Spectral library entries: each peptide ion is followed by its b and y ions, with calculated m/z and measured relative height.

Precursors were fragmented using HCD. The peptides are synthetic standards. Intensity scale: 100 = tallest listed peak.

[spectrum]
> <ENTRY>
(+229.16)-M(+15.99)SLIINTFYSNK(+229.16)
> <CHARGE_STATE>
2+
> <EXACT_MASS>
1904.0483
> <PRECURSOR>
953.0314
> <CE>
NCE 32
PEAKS
(376.276 85) [y1], (377.206 29) [b1], (464.238 20) [b2], (490.319 61) [y2], (577.351 88) [y3]
(690.406 61) [b4], (740.414 51) [y4], (803.490 27) [b5], (887.482 51) [y5], (917.533 33) [b6]
(988.530 69) [y6], (1018.580 11) [b7], (1102.573 100) [y7], (1165.649 8) [b8], (1215.657 93) [y8]
(1328.741 52) [y9], (1415.744 7) [b10], (1441.825 21) [y10], (1528.857 39) [y11], (1529.787 18) [b11]

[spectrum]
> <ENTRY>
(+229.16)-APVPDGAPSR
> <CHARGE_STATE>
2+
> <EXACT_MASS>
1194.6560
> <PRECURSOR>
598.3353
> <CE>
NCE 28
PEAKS
(175.119 6) [y1], (301.207 65) [b1], (350.175 2) [y7^2], (359.204 3) [y3], (398.260 1) [b2]
(448.235 1) [y9^2], (487.262 100) [y5], (497.328 11) [b3], (699.342 7) [y7], (709.408 59) [b5]
(766.430 1) [b6], (837.467 7) [b7], (895.463 28) [y9], (1021.552 2) [b9]

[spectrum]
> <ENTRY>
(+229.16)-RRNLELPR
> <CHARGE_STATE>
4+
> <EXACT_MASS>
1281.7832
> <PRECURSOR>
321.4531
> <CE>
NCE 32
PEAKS
(136.589 4) [y2^2], (175.119 51) [y1], (181.462 3) [b2^3], (219.477 12) [b3^3], (257.171 7) [b4^3]
(271.690 5) [b2^2], (272.172 100) [y2], (300.186 51) [b5^3], (328.711 6) [b3^2], (337.880 6) [b6^3]
(385.256 30) [y3], (449.267 3) [y7^2], (449.775 21) [b5^2], (506.317 2) [b6^2], (514.298 16) [y4]
(627.382 5) [y5], (741.425 4) [y6]

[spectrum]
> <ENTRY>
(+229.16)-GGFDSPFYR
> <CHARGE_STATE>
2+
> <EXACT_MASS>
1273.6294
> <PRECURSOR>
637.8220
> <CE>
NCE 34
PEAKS
(175.119 67) [y1], (287.192 19) [b1], (338.182 5) [y2], (344.213 4) [b2], (491.282 6) [b3]
(582.303 7) [y4], (606.308 100) [b4], (669.336 84) [y5], (693.341 24) [b5], (784.362 2) [y6]
(937.462 14) [b7]

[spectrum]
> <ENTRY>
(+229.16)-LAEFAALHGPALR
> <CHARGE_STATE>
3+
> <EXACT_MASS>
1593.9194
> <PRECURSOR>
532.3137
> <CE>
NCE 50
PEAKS
(175.119 34) [y1], (288.203 3) [y2], (325.690 6) [y6^2], (343.254 32) [b1], (359.240 3) [y3]
(414.291 36) [b2], (456.293 18) [y4], (513.314 50) [y5], (543.334 100) [b3], (650.373 14) [y6]
(690.402 58) [b4], (761.440 33) [b5], (763.457 3) [y7], (832.477 10) [b6], (834.494 2) [y8]

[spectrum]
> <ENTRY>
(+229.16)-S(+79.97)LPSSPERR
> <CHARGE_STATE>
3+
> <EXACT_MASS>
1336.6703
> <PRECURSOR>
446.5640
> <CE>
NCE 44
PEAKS
(166.114 47) [y2^2], (175.119 100) [y1], (279.161 27) [y4^2], (322.677 10) [y5^2], (331.220 16) [y2]
(397.169 31) [b1], (414.720 49) [y7^2], (460.263 3) [y3], (471.262 6) [y8^2], (510.253 7) [b2]
(644.347 4) [y5], (731.379 8) [y6], (828.432 7) [y7]

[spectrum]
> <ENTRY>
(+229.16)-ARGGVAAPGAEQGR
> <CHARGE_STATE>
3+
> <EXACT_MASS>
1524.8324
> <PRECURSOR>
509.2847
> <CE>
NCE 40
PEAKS
(175.119 36) [y1], (229.158 4) [b2^2], (232.140 6) [y2], (257.669 2) [b3^2], (286.179 8) [b4^2]
(301.207 4) [b1], (309.154 4) [y6^2], (335.714 14) [b5^2], (357.680 41) [y7^2], (360.199 29) [y3]
(371.232 36) [b6^2], (406.751 29) [b7^2], (455.277 7) [b8^2], (457.308 3) [b2], (483.788 47) [b9^2]
(489.242 10) [y4], (519.306 23) [b10^2], (560.279 17) [y5], (571.351 4) [b4], (583.828 19) [b11^2]
(617.300 73) [y6], (647.857 3) [b12^2], (670.420 9) [b5], (676.368 6) [b13^2], (714.353 100) [y7]
(741.457 28) [b6], (812.494 19) [b7], (856.427 12) [y9], (955.496 3) [y10], (966.568 4) [b9]
(1012.517 2) [y11], (1037.605 3) [b10], (1069.538 6) [y12]

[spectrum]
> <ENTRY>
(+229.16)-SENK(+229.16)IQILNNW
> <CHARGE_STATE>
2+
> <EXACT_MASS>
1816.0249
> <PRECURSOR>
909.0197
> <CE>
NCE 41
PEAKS
(205.097 3) [y1], (317.202 8) [b1], (319.140 2) [y2], (446.245 12) [b2], (515.818 32) [b5^2]
(560.288 13) [b3], (579.848 100) [b6^2], (636.390 16) [b7^2], (692.932 5) [b8^2], (749.953 4) [b9^2]
(806.975 1) [b10^2], (917.546 12) [b4], (1030.630 7) [b5], (1158.688 9) [b6], (1271.772 2) [b7]

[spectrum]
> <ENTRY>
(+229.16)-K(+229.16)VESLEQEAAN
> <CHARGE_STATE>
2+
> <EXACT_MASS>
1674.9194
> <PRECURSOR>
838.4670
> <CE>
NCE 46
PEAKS
(133.061 44) [y1], (204.098 14) [y2], (275.135 1) [y3], (508.331 54) [b5^2], (572.853 100) [b6^2]
(587.428 46) [b1], (636.882 48) [b7^2], (686.497 13) [b2], (701.403 11) [b8^2], (815.539 23) [b3]
(902.571 27) [b4], (1015.655 12) [b5], (1144.698 15) [b6], (1272.756 2) [b7]

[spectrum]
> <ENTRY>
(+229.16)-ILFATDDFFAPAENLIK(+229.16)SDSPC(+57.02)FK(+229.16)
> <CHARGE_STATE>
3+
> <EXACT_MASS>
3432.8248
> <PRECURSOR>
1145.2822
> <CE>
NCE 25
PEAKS
(343.254 37) [b1], (376.276 11) [y1], (456.338 36) [b2], (603.407 25) [b3], (674.444 23) [b4]
(713.892 16) [y8^2], (770.434 9) [y9^2], (775.492 9) [b5], (780.428 28) [y4], (867.460 86) [y5]
(883.997 24) [y11^2], (890.518 29) [b6], (948.519 15) [y12^2], (982.487 7) [y6], (1005.545 44) [b7]
(1032.564 71) [y14^2], (1068.082 32) [y15^2], (1141.616 18) [y16^2], (1152.614 13) [b8], (1183.164 29) [b17^2]
(1215.151 43) [y17^2], (1226.680 13) [b18^2], (1272.664 39) [y18^2], (1284.193 100) [b19^2], (1299.682 21) [b9]
(1330.177 11) [y19^2], (1370.719 38) [b10], (1380.701 17) [y20^2], (1416.220 17) [y21^2], (1426.776 11) [y8]
(1489.754 20) [y22^2], (1546.296 21) [y23^2]

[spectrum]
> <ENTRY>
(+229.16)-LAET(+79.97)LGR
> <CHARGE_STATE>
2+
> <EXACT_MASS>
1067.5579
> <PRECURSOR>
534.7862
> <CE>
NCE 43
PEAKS
(175.119 100) [y1], (232.140 19) [y2], (343.254 62) [b1], (345.224 32) [y3], (414.291 49) [b2]
(543.334 57) [b3]

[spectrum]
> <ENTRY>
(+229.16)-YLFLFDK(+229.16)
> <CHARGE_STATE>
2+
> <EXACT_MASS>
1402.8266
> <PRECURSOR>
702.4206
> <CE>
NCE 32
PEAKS
(376.276 100) [y1], (393.234 65) [b1], (491.303 22) [y2], (506.318 57) [b2], (638.371 47) [y3]
(653.386 51) [b3], (751.455 40) [y4], (766.470 36) [b4], (898.524 58) [y5], (913.539 16) [b5]
(1011.608 45) [y6], (1028.565 60) [b6]

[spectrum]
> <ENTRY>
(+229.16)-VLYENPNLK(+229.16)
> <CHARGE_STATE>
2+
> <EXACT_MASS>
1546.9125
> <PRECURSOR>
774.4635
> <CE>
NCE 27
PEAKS
(329.239 96) [b1], (376.276 52) [y1], (442.323 76) [b2], (489.360 15) [y2], (603.403 7) [y3]
(605.386 40) [b3], (700.456 100) [y4], (734.429 67) [b4], (814.498 60) [y5], (848.472 69) [b5]
(943.541 42) [y6], (1059.567 14) [b7], (1106.604 51) [y7], (1172.651 20) [b8], (1219.688 63) [y8]